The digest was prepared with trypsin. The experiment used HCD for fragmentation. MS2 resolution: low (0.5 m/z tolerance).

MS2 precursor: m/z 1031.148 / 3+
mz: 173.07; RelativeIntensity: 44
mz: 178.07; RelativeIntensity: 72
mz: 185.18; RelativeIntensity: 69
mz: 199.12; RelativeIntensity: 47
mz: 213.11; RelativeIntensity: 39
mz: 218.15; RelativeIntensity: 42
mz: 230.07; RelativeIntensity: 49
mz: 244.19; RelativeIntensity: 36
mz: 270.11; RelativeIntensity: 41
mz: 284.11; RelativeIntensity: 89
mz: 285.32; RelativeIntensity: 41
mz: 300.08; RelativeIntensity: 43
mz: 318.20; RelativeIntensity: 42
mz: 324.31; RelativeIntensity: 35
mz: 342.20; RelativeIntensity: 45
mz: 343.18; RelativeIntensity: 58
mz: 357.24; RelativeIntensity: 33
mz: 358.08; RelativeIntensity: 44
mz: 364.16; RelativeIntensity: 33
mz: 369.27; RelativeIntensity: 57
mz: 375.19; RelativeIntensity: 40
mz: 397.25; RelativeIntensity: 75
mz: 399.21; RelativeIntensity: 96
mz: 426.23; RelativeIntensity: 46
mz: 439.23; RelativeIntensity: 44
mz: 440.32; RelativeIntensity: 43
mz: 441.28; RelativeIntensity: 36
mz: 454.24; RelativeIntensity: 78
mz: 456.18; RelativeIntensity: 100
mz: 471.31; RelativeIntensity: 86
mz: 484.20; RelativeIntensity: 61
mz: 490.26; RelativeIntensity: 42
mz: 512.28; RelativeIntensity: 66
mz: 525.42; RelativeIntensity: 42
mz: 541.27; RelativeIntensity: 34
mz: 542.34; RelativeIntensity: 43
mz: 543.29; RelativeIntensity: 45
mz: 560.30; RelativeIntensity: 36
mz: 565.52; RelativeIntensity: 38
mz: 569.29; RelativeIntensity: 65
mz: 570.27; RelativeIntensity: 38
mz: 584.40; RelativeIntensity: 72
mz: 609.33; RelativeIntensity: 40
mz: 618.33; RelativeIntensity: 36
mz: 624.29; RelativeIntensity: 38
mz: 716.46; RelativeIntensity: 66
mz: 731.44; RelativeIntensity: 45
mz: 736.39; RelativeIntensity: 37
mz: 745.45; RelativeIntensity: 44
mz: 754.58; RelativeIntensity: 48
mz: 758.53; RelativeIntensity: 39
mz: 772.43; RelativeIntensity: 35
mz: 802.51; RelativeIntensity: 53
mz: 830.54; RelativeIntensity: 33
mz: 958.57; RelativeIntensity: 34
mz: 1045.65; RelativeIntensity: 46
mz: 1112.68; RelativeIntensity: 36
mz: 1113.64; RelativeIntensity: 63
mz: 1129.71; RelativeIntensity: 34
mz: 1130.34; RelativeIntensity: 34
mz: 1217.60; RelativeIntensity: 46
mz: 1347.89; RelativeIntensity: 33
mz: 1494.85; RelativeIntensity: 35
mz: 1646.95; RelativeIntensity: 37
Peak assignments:
173.07  b1
218.15  y2
270.11  b2
399.21  b3
456.18  b4
565.52  y16^3
569.29  b5
716.46  b6
745.45  y7
802.51  y8
1045.65  y10
Candidates:
1) (+57.02)-DPEGLFLQDNIVAEFSVDENGHMSATAK - 0.25
2) DPEGLFLQDNIVAEFSVD(+57.02)ENGHMSATAK - 0.05
Same sequence; the site is what is uncertain.